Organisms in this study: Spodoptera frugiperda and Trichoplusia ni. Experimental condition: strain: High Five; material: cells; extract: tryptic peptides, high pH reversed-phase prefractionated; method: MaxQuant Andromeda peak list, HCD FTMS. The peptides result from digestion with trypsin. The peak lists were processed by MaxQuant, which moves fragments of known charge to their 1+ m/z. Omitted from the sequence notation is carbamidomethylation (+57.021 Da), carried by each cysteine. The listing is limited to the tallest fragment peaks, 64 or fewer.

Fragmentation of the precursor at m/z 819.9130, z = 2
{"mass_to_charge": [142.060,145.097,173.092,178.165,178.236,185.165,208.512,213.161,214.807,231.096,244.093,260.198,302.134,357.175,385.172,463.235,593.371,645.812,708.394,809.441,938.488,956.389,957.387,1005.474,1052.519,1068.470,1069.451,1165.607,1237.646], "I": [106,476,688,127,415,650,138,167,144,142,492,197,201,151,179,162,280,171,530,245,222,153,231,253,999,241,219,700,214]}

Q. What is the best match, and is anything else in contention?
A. {"TAETALNETN(deam)GYLLK": 0.98}

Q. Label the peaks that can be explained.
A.
* 260.198 = y2
* 593.371 = y5
* 708.394 = y6
* 809.441 = y7
* 938.488 = y8
* 1052.519 = y9
* 1165.607 = y10
* 173.092 = b2
* 302.134 = b3
* 385.172 = b4-H2O
* 145.097 = a2
* 231.096 = internal-ET
* 244.093 = internal-NE
* 357.175 = internal-LNE

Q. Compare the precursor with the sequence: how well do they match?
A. Calculated m/z: 819.9147; error: -2.1 ppm.

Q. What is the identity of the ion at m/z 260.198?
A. m/z: 260.198 | Ion: y2 | Description: the last 2 residues (LK), charge 1+

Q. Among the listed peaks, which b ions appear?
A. b2 and b3.